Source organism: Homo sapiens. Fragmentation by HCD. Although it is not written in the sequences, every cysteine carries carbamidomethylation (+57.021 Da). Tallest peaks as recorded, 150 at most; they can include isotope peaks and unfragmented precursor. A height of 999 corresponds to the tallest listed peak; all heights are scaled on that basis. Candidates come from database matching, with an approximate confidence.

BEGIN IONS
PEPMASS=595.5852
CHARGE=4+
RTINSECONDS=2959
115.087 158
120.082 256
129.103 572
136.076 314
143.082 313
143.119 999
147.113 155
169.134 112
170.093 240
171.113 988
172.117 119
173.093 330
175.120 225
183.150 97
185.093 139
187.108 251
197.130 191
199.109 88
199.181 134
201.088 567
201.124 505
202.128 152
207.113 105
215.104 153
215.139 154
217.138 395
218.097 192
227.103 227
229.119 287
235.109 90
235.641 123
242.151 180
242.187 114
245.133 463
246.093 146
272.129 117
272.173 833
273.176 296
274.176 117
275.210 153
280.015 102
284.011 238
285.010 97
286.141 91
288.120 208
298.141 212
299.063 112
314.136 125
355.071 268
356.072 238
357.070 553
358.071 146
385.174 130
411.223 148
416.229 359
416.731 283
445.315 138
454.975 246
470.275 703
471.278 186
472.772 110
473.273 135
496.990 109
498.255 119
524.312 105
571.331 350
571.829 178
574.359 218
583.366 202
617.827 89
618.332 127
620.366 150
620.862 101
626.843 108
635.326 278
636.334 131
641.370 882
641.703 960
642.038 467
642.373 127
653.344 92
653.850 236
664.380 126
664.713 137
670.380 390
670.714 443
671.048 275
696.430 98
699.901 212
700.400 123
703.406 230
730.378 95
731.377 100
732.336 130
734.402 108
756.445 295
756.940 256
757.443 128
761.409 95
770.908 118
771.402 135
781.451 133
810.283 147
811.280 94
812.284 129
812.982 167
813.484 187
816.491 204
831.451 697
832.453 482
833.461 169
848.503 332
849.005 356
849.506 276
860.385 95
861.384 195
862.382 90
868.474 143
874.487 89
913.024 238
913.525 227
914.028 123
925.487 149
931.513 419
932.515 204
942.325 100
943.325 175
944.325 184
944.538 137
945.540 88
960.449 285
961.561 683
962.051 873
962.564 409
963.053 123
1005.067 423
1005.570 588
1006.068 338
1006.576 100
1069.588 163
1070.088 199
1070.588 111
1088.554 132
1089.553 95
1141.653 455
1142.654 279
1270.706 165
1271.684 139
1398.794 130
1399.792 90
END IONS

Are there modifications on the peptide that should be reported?
No modification to report.

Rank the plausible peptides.
VAAESPEAIIKEPIDIEEGIKK (prob. 99%)

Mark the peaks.
- 129.103: y1-H2O+
- 143.119: a2+
- 147.113: y1+
- 171.113: b2+
- 172.117: b2+ 13C
- 242.151: b3+
- 275.210: y2+
- 288.120: AES internal
- 298.141: PEA internal
- 314.136: ESP internal
- 385.174: AESP internal
- 411.223: PEAI internal
- 445.315: y4+
- 524.312: PEAII internal
- 571.331: y10++
- 571.829: y10++ 13C
- 574.359: y5+
- 626.843: y11-H2O++
- 641.370: y17+++
- 641.703: y17+++ 13C
- 642.038: y17+++ 13C2
- 642.373: y17+++ 13C3
- 670.380: y18+++
- 670.714: y18+++ 13C
- 671.048: y18+++ 13C2
- 699.901: y12++
- 700.400: y12++ 13C
- 703.406: y6+
- 756.445: y13++
- 756.940: y13++ 13C
- 757.443: y13++ 13C2
- 812.982: y14++
- 813.484: y14++ 13C
- 816.491: y7+
- 848.503: y15++
- 849.005: y15++ 13C
- 849.506: y15++ 13C2
- 913.024: y16++
- 913.525: y16++ 13C
- 914.028: y16++ 13C2
- 931.513: y8+
- 932.515: y8+ 13C
- 1005.067: y18++
- 1005.570: y18++ 13C
- 1006.068: y18++ 13C2
- 1006.576: y18++ 13C3
- 1069.588: y19++
- 1070.088: y19++ 13C
- 1070.588: y19++ 13C2
- 1141.653: y10+
- 1142.654: y10+ 13C
- 1270.706: y11+
- 1398.794: y12+
- 1399.792: y12+ 13C

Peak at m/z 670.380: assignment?
Identity of m/z 670.380: y18+++ - the last 18 residues (SPEAIIKEPIDIEEGIKK), charge 3+.

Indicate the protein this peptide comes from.
Succinate--CoA ligase [ADP-forming] subunit beta, mitochondrial (SUCLA2, Q9P2R7), residues 195 to 216.

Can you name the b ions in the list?
b2 and b3.